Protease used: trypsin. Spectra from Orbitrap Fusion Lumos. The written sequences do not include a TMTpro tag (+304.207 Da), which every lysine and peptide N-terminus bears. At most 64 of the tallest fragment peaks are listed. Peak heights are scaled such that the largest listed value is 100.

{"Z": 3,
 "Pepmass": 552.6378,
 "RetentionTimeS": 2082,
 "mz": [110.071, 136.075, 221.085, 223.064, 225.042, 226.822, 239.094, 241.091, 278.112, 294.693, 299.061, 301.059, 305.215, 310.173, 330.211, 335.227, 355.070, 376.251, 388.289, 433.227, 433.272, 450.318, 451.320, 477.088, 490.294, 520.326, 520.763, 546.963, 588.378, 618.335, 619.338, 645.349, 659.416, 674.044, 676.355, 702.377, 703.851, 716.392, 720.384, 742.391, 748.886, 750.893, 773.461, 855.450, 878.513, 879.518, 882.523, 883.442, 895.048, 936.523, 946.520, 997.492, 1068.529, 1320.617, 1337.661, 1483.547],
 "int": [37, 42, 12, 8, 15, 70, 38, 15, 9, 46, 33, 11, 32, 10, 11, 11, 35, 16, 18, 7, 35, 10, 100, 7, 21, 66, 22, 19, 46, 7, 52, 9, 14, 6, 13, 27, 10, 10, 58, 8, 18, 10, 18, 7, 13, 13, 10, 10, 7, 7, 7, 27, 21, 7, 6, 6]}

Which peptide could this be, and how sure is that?
ANETYNAHK (prob. 99%)

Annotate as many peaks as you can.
{"y1": 451.320, "b4": 720.384, "b3": 619.338, "y2(2+)": 294.693, "y2": 588.378, "imm Y": 136.075, "imm H": 110.071, "intact tag": 305.215, "b4-H2O": 702.377, "b6": 997.492, "b2": 490.294, "b7": 1068.529, "prec-NH3(3+)": 546.963, "y4": 773.461, "b1": 376.251, "y3": 659.416, "y3(2+)": 330.211, "b5": 883.442, "internal YN": 278.112, "y5": 936.523, "a5": 855.450}

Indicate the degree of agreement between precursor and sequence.
The error is -0.5 ppm, given a calculated m/z of 552.6381.